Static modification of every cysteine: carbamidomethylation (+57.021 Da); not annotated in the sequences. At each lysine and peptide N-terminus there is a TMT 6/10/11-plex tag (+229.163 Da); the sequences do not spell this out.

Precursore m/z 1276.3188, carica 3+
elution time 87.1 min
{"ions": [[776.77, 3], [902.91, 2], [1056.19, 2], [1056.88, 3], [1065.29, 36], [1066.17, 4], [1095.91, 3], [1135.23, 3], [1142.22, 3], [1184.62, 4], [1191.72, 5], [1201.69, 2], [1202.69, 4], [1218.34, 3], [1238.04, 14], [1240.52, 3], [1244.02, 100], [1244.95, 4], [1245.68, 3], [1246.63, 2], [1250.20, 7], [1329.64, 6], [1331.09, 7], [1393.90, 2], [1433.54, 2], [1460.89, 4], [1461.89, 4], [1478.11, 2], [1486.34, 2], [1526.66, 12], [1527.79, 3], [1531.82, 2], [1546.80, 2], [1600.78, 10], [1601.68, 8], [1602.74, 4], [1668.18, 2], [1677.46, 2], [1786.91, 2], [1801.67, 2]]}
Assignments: y11 1329.64, y16^2 1065.29, b8 1202.69, b10 +EE 1460.89, b23^2 1526.66, y16-H2O^2 1056.19, y18-H3PO4^2 1135.23, b12-H3PO4 1600.78, b27-H3PO4^2 1677.46, prec-H3PO4^3 1244.02, b10+i 1461.89, b12-H3PO4+i 1601.68
Suggested sequence: KAEGAGTEEEGT(ph)PKESEPQAAADATEVK (confidence 65%); alternatively KAEGAGTEEEGTPKES(ph)EPQAAADATEVK (confidence 20%); alternatively KAEGAGTEEEGTPKESEPQAAADAT(ph)EVK (confidence 5%)
Same sequence; the site is what is uncertain.
Observed mass: 3825.935 Da

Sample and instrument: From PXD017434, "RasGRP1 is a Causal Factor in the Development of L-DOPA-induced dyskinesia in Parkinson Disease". The sample was sourced from Mus musculus. Conditions of this sample: material: striatum; treatment: L-DOPA; extract: phosphopeptide enrichment (Fe-NTA). Protease used: trypsin. Run on Orbitrap Fusion, fragmented with CID. Fragment m/z values are accurate only to about 0.5.